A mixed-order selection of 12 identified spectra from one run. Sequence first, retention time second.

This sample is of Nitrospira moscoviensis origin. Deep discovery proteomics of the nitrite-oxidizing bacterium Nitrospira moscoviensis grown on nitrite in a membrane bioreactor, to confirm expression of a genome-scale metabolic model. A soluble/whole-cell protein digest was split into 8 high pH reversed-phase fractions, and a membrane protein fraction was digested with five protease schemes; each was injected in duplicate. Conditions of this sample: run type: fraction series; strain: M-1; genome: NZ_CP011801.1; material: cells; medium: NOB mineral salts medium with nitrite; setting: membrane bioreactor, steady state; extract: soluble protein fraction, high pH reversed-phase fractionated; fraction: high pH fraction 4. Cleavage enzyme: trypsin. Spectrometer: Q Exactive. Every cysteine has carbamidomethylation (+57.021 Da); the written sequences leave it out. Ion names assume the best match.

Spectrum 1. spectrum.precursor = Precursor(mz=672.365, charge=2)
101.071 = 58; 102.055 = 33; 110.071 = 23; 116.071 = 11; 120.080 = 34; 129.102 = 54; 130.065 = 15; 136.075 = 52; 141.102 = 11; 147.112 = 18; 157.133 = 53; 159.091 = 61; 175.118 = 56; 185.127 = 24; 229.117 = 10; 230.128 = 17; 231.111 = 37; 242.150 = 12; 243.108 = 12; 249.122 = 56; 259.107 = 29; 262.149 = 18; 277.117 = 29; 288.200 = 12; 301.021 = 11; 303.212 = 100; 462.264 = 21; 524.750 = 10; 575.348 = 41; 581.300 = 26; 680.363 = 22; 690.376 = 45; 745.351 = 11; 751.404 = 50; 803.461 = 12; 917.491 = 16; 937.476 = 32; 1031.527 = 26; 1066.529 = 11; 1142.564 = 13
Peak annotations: 101.071 (imm(Q)); 157.133 (a2); 175.118 (y1); 185.127 (b2); 262.149 (y2); 462.264 (y4); 575.348 (y5); 690.376 (y6); 803.461 (y7); 917.491 (y8); 1142.564 (y10-NH3)
Top hit: ALQNNLDISISR
Conf.: high
RT: 54.4 min

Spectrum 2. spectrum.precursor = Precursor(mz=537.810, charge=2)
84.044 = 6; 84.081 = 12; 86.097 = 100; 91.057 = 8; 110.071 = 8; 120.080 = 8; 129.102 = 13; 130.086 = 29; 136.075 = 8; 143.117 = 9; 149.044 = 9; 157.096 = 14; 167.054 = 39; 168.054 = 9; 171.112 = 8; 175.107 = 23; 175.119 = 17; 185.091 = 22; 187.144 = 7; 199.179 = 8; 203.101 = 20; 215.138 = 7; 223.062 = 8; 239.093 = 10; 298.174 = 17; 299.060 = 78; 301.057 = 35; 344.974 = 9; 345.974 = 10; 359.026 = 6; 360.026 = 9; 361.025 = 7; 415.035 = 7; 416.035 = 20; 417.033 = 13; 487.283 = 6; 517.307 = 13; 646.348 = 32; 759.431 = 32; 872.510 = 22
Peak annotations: 84.044 (imm(E-H2O)); 86.097 (imm(L/I)); 175.107 (a2); 175.119 (y1); 185.091 (b2-H2O); 187.144 (int. TL-CO); 203.101 (b2); 215.138 (int. TL); 298.174 (b3-H2O); 487.283 (y8++); 517.307 (y4); 646.348 (y5); 759.431 (y6); 872.510 (y7)
Top hit: TTLLEQTIR
Conf.: high
RT: 45.4 min

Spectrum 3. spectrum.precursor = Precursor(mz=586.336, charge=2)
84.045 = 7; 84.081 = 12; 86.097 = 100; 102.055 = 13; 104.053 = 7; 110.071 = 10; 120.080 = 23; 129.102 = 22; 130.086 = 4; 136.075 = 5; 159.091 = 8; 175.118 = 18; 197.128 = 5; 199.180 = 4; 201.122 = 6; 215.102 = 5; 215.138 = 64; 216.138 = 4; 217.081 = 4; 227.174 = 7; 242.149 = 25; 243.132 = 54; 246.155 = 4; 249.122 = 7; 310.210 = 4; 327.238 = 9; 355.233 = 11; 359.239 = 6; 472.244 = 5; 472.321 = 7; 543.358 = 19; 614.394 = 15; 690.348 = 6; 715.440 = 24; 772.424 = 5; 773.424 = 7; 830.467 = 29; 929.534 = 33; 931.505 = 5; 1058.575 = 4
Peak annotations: 84.045 (imm(E-H2O)); 86.097 (imm(L/I)); 102.055 (imm(E)); 175.118 (y1); 199.180 (int. LI-CO); 215.102 (int. VD); 215.138 (a2); 217.081 (int. DT); 227.174 (int. LI); 243.132 (b2); 246.155 (y2); 359.239 (y3); 472.321 (y4); 543.358 (y5); 614.394 (y6); 715.440 (y7); 830.467 (y8); 929.534 (y9); 1058.575 (y10)
Top hit: LEVDTAALIAR
Conf.: high
RT: 60.4 min

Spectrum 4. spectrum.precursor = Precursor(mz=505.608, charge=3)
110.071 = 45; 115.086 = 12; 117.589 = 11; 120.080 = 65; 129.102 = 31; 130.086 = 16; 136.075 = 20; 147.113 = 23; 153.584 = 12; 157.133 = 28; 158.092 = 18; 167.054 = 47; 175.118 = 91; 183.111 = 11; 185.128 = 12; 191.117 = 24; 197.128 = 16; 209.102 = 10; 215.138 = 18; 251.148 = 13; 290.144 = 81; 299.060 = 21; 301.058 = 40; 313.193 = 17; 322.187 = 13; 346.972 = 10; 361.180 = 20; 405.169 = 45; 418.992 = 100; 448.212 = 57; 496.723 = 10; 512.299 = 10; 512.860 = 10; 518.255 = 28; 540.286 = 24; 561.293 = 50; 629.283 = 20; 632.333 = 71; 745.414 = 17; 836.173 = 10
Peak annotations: 158.092 (y1-NH3); 175.118 (y1); 197.128 (b2-H2O); 215.138 (b2); 361.180 (y3); 448.212 (y4); 561.293 (y5); 632.333 (y6); 745.414 (y7)
Top hit: ITVQDNVLAISGER
Conf.: high
RT: 62.7 min

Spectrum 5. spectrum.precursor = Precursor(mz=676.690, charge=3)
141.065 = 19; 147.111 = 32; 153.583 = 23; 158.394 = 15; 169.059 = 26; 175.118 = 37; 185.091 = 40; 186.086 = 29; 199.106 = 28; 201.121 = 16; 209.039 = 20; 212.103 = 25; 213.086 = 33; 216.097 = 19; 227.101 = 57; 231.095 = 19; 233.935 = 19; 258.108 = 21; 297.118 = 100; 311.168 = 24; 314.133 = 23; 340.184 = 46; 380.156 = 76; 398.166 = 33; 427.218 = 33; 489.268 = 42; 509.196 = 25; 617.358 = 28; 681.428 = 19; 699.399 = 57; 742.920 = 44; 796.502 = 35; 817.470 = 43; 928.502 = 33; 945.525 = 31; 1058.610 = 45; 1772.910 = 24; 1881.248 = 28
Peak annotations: 147.111 (y1); 169.059 (b2-NH3); 185.091 (int. SP); 186.086 (b2); 199.106 (int. PE-CO); 201.121 (int. SI); 213.086 (int. TE-H2O); 216.097 (int. QS); 227.101 (int. PE); 231.095 (int. TE); 297.118 (b3-NH3); 314.133 (int. ESP); 340.184 (int. PEL); 398.166 (b4-NH3); 427.218 (int. SPEL); 489.268 (y4); 617.358 (y5); 699.399 (y12++); 742.920 (y13++); 817.470 (y7); 928.502 (y8-NH3); 945.525 (y8); 1058.610 (y9)
Top hit: QGQTESPELIQSIKDQVK
Conf.: high
RT: 71.6 min

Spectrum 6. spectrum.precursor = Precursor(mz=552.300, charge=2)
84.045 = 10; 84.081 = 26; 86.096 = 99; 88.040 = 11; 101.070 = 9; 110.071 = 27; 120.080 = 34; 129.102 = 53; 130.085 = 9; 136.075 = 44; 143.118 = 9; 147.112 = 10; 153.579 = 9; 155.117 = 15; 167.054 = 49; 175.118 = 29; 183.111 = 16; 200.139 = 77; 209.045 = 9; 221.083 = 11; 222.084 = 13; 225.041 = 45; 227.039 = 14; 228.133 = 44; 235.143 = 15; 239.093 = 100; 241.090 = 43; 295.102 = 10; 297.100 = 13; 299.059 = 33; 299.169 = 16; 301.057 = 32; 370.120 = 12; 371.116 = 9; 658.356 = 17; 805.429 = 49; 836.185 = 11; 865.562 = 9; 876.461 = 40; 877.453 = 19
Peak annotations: 84.045 (imm(Q-NH3)); 86.096 (imm(L/I)); 101.070 (imm(Q)); 120.080 (imm(F)); 175.118 (y1); 200.139 (a2); 228.133 (b2); 299.169 (b3); 658.356 (y5); 805.429 (y6); 876.461 (y7)
Top hit: NLAFQQNIR
Conf.: high
RT: 39.3 min

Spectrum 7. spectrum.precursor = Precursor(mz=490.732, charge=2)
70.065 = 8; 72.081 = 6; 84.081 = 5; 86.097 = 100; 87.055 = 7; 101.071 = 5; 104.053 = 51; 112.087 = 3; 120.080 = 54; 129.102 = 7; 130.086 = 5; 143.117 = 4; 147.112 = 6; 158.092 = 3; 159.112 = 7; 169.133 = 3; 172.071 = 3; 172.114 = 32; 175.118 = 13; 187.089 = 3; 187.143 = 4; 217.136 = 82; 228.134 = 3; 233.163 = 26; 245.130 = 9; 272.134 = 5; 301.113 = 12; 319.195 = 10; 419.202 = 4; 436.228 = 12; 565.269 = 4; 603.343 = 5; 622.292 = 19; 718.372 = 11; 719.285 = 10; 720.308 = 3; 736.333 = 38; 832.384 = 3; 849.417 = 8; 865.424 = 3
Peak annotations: 86.097 (imm(L/I)); 87.055 (imm(N)); 104.053 (imm(M)); 112.087 (imm(R-NH3)); 120.080 (imm(F)); 158.092 (y1-NH3); 172.071 (int. NG); 175.118 (y1); 217.136 (a2); 228.134 (int. LN); 245.130 (b2); 272.134 (y2-NH3); 301.113 (int. NGE); 419.202 (y3-NH3); 436.228 (y3); 565.269 (y4); 622.292 (y5); 736.333 (y6); 832.384 (y7-NH3); 849.417 (y7)
Top hit: MLNGEFNR
Conf.: high
RT: 31.7 min

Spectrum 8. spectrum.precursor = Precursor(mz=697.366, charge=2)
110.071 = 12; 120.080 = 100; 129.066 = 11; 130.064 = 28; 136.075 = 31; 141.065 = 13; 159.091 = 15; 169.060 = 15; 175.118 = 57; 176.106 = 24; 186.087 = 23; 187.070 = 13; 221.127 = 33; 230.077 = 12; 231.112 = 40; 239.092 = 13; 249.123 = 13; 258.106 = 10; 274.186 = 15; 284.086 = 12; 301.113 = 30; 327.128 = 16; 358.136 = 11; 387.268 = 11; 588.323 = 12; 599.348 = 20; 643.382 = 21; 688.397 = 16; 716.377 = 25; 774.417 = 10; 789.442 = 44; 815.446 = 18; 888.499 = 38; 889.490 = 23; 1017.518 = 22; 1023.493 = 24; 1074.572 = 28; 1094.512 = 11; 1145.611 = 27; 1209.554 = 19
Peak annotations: 120.080 (imm(F)); 129.066 (int. AG); 169.060 (int. GE-H2O); 175.118 (y1); 187.070 (int. GE); 221.127 (a2); 231.112 (b2-H2O); 249.123 (b2); 258.106 (int. AGE); 274.186 (y2); 387.268 (y3); 599.348 (y5-H2O); 688.397 (y6); 789.442 (y7); 1074.572 (y10); 1145.611 (y11)
Top hit: FTAGEVTATEIVR
Conf.: high
RT: 55.0 min

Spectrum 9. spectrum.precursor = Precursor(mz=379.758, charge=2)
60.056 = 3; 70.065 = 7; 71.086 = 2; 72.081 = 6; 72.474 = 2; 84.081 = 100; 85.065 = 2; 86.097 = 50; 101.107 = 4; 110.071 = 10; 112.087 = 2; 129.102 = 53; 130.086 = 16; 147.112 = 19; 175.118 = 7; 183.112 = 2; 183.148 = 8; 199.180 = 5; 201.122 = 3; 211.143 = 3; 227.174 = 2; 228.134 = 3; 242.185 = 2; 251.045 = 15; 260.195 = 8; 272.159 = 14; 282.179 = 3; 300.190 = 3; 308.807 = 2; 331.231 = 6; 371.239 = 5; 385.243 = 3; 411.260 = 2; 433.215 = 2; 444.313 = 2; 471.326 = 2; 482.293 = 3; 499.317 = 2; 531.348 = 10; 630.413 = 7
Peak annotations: 72.081 (imm(V)); 84.081 (imm(K-NH3)); 86.097 (imm(L/I)); 101.107 (a1); 129.102 (y1-H2O); 130.086 (y1-NH3); 147.112 (y1); 211.143 (b2-NH3); 242.185 (y2-H2O); 260.195 (y2); 272.159 (int. SLA); 282.179 (int. VSL-H2O); 300.190 (int. VSL); 331.231 (y3); 371.239 (p-NH3++); 385.243 (int. SLAL); 411.260 (b4-NH3); 444.313 (y4); 471.326 (a5); 482.293 (b5-NH3); 499.317 (b5); 531.348 (y5); 630.413 (y6)
Top hit: KVSLALK
Conf.: high
RT: 13.7 min

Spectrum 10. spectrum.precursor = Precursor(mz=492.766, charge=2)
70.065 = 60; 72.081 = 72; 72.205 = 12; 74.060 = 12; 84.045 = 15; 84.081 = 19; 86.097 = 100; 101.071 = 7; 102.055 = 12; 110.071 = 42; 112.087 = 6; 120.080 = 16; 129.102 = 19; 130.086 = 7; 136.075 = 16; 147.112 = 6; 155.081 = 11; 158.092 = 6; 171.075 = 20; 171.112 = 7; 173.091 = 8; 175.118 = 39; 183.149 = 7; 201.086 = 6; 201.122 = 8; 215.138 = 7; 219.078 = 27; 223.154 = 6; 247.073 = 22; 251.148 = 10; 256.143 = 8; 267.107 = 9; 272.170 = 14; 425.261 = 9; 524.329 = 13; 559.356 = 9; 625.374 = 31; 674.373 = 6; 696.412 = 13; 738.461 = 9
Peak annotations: 72.081 (imm(V)); 74.060 (imm(T)); 86.097 (imm(L/I)); 110.071 (imm(H)); 112.087 (imm(R-NH3)); 158.092 (y1-NH3); 175.118 (y1); 201.122 (int. TV); 215.138 (int. IT); 219.078 (a2); 223.154 (int. LH-CO); 247.073 (b2); 251.148 (int. LH); 425.261 (y3); 524.329 (y4); 625.374 (y5); 738.461 (y6)
Top hit: DMITVLHR
Conf.: high
RT: 39.8 min

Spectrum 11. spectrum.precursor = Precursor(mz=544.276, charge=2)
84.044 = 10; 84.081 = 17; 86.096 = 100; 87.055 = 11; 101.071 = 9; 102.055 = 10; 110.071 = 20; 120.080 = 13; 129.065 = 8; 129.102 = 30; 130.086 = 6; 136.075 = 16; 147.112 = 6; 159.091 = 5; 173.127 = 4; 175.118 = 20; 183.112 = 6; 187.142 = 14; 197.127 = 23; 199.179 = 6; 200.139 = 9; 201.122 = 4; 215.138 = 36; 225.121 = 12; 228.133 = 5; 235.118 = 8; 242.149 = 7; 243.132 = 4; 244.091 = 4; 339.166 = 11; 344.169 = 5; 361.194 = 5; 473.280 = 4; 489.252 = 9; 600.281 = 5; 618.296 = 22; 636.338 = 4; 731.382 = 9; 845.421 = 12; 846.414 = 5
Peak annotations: 84.044 (imm(E-H2O)); 86.096 (imm(L/I)); 87.055 (imm(N)); 101.071 (imm(Q)); 102.055 (a1); 159.091 (imm(W)); 175.118 (y1); 200.139 (int. IN-CO); 215.138 (a2); 225.121 (b2-H2O); 228.133 (int. IN); 243.132 (b2); 339.166 (b3-H2O); 344.169 (y2-NH3); 361.194 (y2); 489.252 (y3); 600.281 (y4-H2O); 618.296 (y4); 731.382 (y5); 845.421 (y6)
Top hit: EINIEQWR
Conf.: high
RT: 55.9 min

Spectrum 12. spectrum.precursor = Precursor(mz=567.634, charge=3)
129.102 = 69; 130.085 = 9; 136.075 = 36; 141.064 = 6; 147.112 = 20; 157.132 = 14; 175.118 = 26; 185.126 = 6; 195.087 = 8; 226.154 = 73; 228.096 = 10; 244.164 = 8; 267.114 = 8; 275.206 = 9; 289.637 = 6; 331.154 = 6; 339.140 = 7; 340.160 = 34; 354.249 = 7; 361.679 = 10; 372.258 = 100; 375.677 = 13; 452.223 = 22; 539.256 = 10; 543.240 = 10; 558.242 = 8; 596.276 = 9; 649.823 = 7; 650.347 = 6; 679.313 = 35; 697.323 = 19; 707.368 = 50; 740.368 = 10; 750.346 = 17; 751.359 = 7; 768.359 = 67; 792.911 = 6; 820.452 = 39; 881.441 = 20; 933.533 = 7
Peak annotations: 129.102 (y1-H2O); 130.085 (y1-NH3); 136.075 (imm(Y)); 147.112 (y1); 157.132 (int. AI-CO); 185.126 (int. AI); 195.087 (b2); 226.154 (int. PK); 275.206 (y2); 289.637 (b7-H2O++); 339.140 (b4); 340.160 (b8-H2O++); 354.249 (y3-H2O); 372.258 (y3); 375.677 (b9-H2O++); 452.223 (b5); 539.256 (b6); 596.276 (b7); 650.347 (y5); 679.313 (b8-H2O); 697.323 (b8); 707.368 (y6); 740.368 (a9); 750.346 (b9-H2O); 768.359 (b9); 820.452 (y7); 881.441 (b10); 933.533 (y8)
Top hit: HGSGLSGTAILGYDPKK
Conf.: high
RT: 41.6 min